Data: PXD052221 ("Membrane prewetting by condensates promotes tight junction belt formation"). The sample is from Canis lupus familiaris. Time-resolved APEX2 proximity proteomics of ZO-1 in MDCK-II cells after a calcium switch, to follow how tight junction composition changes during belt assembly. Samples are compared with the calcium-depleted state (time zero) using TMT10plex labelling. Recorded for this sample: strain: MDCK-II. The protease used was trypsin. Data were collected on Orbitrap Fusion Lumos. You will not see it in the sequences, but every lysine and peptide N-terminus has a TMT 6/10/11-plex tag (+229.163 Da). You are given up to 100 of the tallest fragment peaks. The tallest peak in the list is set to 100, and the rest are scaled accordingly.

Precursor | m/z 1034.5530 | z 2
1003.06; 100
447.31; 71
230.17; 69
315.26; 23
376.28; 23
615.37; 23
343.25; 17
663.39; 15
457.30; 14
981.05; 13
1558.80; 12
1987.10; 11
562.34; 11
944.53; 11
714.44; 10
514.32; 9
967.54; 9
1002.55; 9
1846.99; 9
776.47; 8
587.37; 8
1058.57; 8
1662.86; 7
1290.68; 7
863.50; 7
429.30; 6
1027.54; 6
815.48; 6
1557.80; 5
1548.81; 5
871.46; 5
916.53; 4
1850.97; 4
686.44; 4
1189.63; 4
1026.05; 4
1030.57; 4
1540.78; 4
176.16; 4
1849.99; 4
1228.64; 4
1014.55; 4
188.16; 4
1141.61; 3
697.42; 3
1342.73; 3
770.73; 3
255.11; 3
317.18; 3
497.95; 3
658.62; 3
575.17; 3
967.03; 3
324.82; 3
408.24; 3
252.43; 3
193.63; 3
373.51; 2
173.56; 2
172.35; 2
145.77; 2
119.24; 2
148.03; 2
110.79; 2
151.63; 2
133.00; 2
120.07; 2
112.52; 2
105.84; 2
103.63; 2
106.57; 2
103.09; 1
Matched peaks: y1 at 376.28; y2 at 447.31; y3 at 562.34; y4 at 663.39; y5 at 776.47; y6 at 863.50; b1 at 343.25; b2 at 457.30; b3 at 514.32; b4 at 615.37; b5 at 714.44; b6 at 815.48; b7 at 944.53; b8 at 1058.57; y9-CH4SO at 1189.63; y10-CH4SO at 1290.68; b9-CH4SO at 1141.61; b10-CH4SO at 1228.64; b13-CH4SO at 1557.80; a1 at 315.26; a2 at 429.30; a4 at 587.37; a5 at 686.44; a7 at 916.53; a8 at 1030.57; precursor-CH4SO++ at 1002.55; precursor-NH3++ at 1026.05; intact tag at 230.17
Call: INGTVTENM[Oxidation]SLTDAK [0.99]
Mods: oxidation on M9
Chemical formula: C81[13C]8H152N20[15N]2O31S
Precursor mass error: -0.4 ppm
Bond coverage: 14 of 14
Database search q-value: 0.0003
From protein: Tight junction protein 1 (TJP1, O97758)
Protein positions: 231-245
Residues whose order the peaks leave open: none